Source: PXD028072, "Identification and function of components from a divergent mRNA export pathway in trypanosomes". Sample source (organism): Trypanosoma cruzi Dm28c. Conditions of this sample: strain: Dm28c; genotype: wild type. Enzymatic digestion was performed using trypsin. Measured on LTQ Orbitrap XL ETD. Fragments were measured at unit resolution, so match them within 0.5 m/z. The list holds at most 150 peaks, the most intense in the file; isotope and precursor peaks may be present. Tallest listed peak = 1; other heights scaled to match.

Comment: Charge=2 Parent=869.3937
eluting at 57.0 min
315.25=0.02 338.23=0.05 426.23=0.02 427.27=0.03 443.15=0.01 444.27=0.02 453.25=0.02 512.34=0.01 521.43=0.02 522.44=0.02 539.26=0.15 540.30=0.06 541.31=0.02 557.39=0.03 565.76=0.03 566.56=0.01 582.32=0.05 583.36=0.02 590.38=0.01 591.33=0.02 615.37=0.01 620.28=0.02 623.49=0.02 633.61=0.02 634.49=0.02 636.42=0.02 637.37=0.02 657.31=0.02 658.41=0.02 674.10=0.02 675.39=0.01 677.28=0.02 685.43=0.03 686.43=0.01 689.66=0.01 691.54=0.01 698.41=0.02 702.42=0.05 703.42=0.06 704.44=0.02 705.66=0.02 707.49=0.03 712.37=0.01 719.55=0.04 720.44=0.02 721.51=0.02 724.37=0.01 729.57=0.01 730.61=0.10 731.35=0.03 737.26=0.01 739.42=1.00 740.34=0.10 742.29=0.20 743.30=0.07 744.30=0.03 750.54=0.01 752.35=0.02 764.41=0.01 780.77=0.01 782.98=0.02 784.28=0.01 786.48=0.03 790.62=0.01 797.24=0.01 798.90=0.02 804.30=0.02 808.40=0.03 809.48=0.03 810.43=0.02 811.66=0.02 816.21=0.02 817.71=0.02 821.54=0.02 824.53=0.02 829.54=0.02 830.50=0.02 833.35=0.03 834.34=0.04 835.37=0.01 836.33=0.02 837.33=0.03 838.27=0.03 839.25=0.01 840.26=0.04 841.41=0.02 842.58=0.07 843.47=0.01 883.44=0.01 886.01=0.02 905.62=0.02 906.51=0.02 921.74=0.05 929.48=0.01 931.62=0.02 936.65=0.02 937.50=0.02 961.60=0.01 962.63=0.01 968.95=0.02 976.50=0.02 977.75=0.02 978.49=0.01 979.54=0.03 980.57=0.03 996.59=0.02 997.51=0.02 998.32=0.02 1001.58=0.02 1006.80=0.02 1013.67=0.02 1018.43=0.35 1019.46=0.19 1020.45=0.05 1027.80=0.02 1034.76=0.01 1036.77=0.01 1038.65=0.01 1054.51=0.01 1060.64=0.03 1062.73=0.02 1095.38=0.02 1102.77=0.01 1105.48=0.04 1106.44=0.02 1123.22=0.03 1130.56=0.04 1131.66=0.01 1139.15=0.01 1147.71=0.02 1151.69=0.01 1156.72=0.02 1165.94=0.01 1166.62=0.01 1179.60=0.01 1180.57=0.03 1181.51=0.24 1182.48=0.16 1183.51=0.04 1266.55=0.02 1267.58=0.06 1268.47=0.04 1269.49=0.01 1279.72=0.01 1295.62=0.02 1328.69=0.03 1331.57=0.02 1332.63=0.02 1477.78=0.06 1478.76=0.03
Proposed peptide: ELSNLYYLC[+57.0215]EDYR [99%]
Mods: carbamidomethylation on C9
Theoretical neutral mass: 1736.7716 Da
Precursor mass error: +0.7 ppm
Intensity explained: 51%
Protein: ER membrane protein complex subunit 2 (TCDM_08220, V5B876)
Organism: Trypanosoma cruzi
Neutral mass: 1736.773 Da
Peak identities:
338.23	y2
426.23	b4-H2O
427.27	b4-NH3
539.26	b5-H2O
557.39	b5
582.32	y4
583.36	y4 iso1
702.42	b6-H2O
703.42	b6-NH3
704.44	b6-NH3 iso1
739.42	y11-H2O²⁺
742.29	y5
743.30	y5 iso1
837.33	y6-H2O
838.27	y6-NH3
839.25	y6-NH3 iso1
979.54	b8-NH3
996.59	b8
1018.43	y7
1019.46	y7 iso1
1181.51	y8
1182.48	y8 iso1
1267.58	b10-H2O